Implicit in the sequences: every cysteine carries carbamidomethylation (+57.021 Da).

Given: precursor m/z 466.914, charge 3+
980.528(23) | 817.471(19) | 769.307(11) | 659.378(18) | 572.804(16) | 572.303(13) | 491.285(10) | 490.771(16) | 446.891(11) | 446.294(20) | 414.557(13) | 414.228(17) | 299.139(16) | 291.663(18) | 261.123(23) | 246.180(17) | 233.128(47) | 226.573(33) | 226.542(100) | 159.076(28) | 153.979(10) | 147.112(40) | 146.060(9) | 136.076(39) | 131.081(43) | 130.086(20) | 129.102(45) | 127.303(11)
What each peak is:
y1 147.112
y2 246.180
y4 446.294
y7 817.471
y8 980.528
y8++ 490.771
y9++ 572.303
b2 159.076
y1-H2O 129.102
y1-NH3 130.086
a2 131.081
internal PY-CO 233.128
internal PY 261.123
imm. Y 136.076
y9++ M+1 572.804
Peptide matches:
- ASPYYNEKVTVK	secure, 99%
Elemental formula: C64H99N15O20
Monoisotopic mass: 1397.7191 Da
Backbone bonds with an ion: 7 of 11
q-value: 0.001
Protein: ABC-type dipeptide transport system, periplasmic component (Ferpe_1837, H9UEE5)
Organism: Fervidobacterium pennivorans
Measured neutral mass: 1397.720 Da
Order not shown by the fragments: A1-S2, N6-K8, V9-T10

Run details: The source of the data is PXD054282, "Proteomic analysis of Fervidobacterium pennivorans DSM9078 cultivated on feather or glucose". The analysed material came from Fervidobacterium pennivorans DSM 9078. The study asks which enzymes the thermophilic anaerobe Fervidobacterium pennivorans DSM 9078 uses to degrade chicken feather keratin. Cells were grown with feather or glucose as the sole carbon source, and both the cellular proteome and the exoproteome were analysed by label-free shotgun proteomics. Sample conditions: strain: DSM 9078; genome: CP003260. The protein sample was treated with trypsin for digestion. Instrument | Orbitrap Exploris 480.